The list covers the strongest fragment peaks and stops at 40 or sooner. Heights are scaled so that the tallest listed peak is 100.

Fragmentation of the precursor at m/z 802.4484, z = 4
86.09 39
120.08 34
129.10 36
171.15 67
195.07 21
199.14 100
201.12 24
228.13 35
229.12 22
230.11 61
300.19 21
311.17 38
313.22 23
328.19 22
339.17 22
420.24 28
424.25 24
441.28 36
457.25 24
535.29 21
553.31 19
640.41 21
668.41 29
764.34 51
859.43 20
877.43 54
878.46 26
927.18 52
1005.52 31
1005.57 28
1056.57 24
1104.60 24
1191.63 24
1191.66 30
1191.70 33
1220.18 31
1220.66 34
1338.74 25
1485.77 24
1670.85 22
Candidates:
- VVTQGGLIVEVLKAEANFFSVKLNDDTTAK 0.90
Modified residues: none
Matched intensity: 49%
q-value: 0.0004
Precursor neutral mass: 3205.764 Da
Residues whose order the peaks leave open: G5-V11, L12-E15, A16-N17, N24-D26, T27-K30
Annotated peaks: y4 (420.24), y7 (764.34), y8 (877.43), y9 (1005.52), y10 (1104.60), y11 (1191.63), y13 (1485.77), y15 (1670.85), y19++ (1056.57), y26+++ (927.18), b2 (199.14), b3 (300.19), y2-NH3 (201.12), y8-H2O (859.43), b12-NH3 (1191.70), a2 (171.15), Imm-L/I (86.09)

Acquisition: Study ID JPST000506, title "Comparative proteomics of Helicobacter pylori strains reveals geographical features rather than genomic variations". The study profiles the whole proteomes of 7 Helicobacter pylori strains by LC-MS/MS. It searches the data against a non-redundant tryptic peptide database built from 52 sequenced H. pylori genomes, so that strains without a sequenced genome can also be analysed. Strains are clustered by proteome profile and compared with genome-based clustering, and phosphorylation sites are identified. Sample details: organism: Helicobacter pylori. Proteolysis: trypsin.